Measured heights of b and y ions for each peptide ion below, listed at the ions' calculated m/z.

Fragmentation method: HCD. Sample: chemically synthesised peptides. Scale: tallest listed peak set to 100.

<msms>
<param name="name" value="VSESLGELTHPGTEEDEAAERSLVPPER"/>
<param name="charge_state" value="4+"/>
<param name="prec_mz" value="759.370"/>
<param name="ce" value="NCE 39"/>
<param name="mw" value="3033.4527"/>
<mz_array>175.119 187.108 249.637 304.162 316.150 401.214 403.182 477.280 498.267 541.801 577.320 597.336 612.838 661.320 677.360 707.007 710.420 734.873 778.384 797.452 799.394 821.398 840.405 863.916 878.100 878.756 907.110 914.440 942.950 953.553 979.135 991.477 1060.006 1110.530 1167.072 1224.670 1260.104 1353.712</mz_array>
<intensity_array>45 20 1 1 1 8 3 7 50 1 2 5 14 7 36 3 5 9 1 8 7 2 3 3 1 1 2 6 17 2 1 100 9 8 3 1 3 2</intensity_array>
<ion>"y1" "b2" "y4 2+" "y2" "b3" "y3" "b4" "y8 2+" "y4" "y9 2+" "y10 2+" "y5" "y11 2+" "y18 3+" "y12 2+" "y19 3+" "y6" "y13 2+" "y21 3+" "y7" "y14 2+" "y22 3+" "y23 3+" "y15 2+" "y24 3+" "b25 3+" "y25 3+" "y16 2+" "y17 2+" "y8" "y27 3+" "y18 2+" "y19 2+" "y20 2+" "y21 2+" "y11" "y23 2+" "y12"</ion>
</msms>

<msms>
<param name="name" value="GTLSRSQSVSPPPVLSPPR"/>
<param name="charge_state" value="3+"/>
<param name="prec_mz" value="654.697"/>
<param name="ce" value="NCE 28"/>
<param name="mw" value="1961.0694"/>
<mz_array>159.076 175.119 272.172 369.224 383.235 431.761 456.257 458.746 480.287 502.262 523.803 550.788 569.341 599.315 668.409 730.384 765.462 817.416 845.960 845.965 862.515 916.485 959.567 1003.517 1046.599</mz_array>
<intensity_array>1 4 1 4 7 45 5 2 100 4 8 11 7 12 1 4 33 9 2 2 37 18 24 57 10</intensity_array>
<ion>"b2" "y1" "y2" "y3" "y7 2+" "y8 2+" "y4" "b9 2+" "y9 2+" "b10 2+" "y10 2+" "b11 2+" "y5" "b12 2+" "y6" "b7" "y7" "b8" "b17 2+" "y16 2+" "y8" "b9" "y9" "b10" "y10"</ion>
</msms>

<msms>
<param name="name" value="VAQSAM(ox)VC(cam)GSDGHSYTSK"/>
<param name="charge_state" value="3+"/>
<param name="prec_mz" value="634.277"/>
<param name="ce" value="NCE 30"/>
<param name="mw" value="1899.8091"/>
<mz_array>147.113 171.113 234.145 299.171 335.193 498.256 519.728 585.288 599.743 604.276 649.278 722.347 722.795 758.314 779.368 801.830 865.859 894.395 901.378 1038.449 1198.479 1297.548</mz_array>
<intensity_array>24 61 17 26 19 13 15 34 59 9 49 9 51 34 24 100 24 14 27 46 50 25</intensity_array>
<ion>"y1" "b2" "y2" "b3" "y3" "y4" "y10 2+" "y5" "y11 2+" "b6" "y12 2+" "y6" "y13 2+" "y14 2+" "y7" "y15 2+" "y16 2+" "y8" "y17 2+" "y10" "y11" "y12"</ion>
</msms>

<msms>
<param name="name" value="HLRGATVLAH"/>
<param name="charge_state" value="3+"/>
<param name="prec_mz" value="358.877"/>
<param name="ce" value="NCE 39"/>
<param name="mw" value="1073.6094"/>
<mz_array>156.077 204.129 227.114 232.640 251.150 268.159 318.682 340.198 368.217 407.251 439.266 464.273 535.310 636.358 735.426 848.510</mz_array>
<intensity_array>100 3 14 2 7 4 13 3 3 4 1 2 4 14 10 1</intensity_array>
<ion>"y1" "b3 2+" "y2" "b4 2+" "b2" "b5 2+" "b6 2+" "y3" "b7 2+" "b3" "y4" "b4" "b5" "b6" "b7" "b8"</ion>
</msms>

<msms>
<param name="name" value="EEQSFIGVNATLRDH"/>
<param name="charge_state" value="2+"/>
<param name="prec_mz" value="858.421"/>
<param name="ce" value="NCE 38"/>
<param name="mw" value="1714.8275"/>
<mz_array>156.077 259.092 271.104 387.151 413.712 427.205 474.183 491.757 540.289 548.299 621.251 641.337 712.374 826.417 925.485 982.506 1095.591 1242.659 1329.691 1457.750 1560.765</mz_array>
<intensity_array>20 14 9 11 2 8 9 2 8 1 3 10 16 32 15 100 44 14 18 3 1</intensity_array>
<ion>"y1" "b2" "y2" "b3" "y7 2+" "y3" "b4" "y9 2+" "y4" "y10 2+" "b5" "y5" "y6" "y7" "y8" "y9" "y10" "y11" "y12" "y13" "b14"</ion>
</msms>

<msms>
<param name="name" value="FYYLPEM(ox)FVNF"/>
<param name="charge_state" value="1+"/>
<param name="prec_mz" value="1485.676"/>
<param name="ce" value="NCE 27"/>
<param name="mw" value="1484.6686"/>
<mz_array>280.129 311.139 379.198 474.202 526.266 587.286 673.301 802.344 813.382 899.397 960.417 1012.481 1107.486 1175.544 1206.554 1320.597</mz_array>
<intensity_array>2 16 1 28 1 6 6 1 4 100 9 17 11 2 9 2</intensity_array>
<ion>"y2" "b2" "y3" "b3" "y4" "b4" "y5" "y6" "b6" "y7" "b7" "y8" "b8" "y9" "b9" "b10"</ion>
</msms>

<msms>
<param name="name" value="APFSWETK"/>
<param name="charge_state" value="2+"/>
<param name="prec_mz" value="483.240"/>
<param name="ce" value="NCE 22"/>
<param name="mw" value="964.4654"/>
<mz_array>147.113 169.097 248.160 316.166 399.195 447.721 563.282 650.314 718.320 797.383 894.436</mz_array>
<intensity_array>6 16 8 4 13 100 5 12 5 30 4</intensity_array>
<ion>"y1" "b2" "y2" "b3" "y6 2+" "y7 2+" "y4" "y5" "b6" "y6" "y7"</ion>
</msms>

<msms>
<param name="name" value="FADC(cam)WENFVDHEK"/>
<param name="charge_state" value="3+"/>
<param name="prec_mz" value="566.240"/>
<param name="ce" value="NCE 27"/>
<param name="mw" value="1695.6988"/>
<mz_array>147.113 219.113 276.155 314.158 334.140 387.693 413.214 444.714 494.170 509.235 528.241 602.275 627.310 680.250 682.290 739.804 774.378 775.322 809.292 888.421 923.335 1017.464 1070.404 1203.543</mz_array>
<intensity_array>4 28 5 3 7 7 13 5 6 1 25 13 33 9 25 100 21 71 6 27 8 15 2 12</intensity_array>
<ion>"y1" "b2" "y2" "y5 2+" "b3" "y6 2+" "y3" "y7 2+" "b4" "y8 2+" "y4" "y9 2+" "y5" "b5" "y10 2+" "y11 2+" "y6" "y12 2+" "b6" "y7" "b7" "y8" "b8" "y9"</ion>
</msms>